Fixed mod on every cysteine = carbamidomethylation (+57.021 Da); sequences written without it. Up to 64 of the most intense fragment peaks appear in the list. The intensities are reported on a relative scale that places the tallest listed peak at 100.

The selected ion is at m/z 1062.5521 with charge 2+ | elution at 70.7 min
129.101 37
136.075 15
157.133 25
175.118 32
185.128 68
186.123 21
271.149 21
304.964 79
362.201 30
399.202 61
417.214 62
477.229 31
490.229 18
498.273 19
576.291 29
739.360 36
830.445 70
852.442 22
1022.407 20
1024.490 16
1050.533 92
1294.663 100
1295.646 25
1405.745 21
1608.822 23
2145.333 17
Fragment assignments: 362.201 y3 | 477.229 y4 | 576.291 y5 | 739.360 y6 | 852.442 y7 | 1050.533 y9 | 1294.663 y11 | 1608.822 y14 | 185.128 b2 | 417.214 b4 | 830.445 b8 | 129.101 y1-H2O | 399.202 b4-H2O | 498.273 b5-H2O | 157.133 a2 | 186.123 int(GK) | 136.075 imm(Y)
Interpretation: ALMTVGKEPFPTIYVDSQK - 0.99
PTMs: none
Formula: C97H154N22O29S
Theoretical neutral mass: 2123.0973 Da
Error: -3.6 ppm
Backbone bonds with an ion: 10 of 18
Precursor neutral mass: 2123.090 Da
Order taken from the database: A1-L2, M3-T4, G6-E8, P9-F10, P11-T12, S17-K19

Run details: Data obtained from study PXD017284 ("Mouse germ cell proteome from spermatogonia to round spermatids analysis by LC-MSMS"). In terms of species, the sample is from Mus musculus. Sample details: material: male germ cells; fraction: fraction 4. Protease for the digest: trypsin. How were the spectra acquired? On Q Exactive HF, using HCD.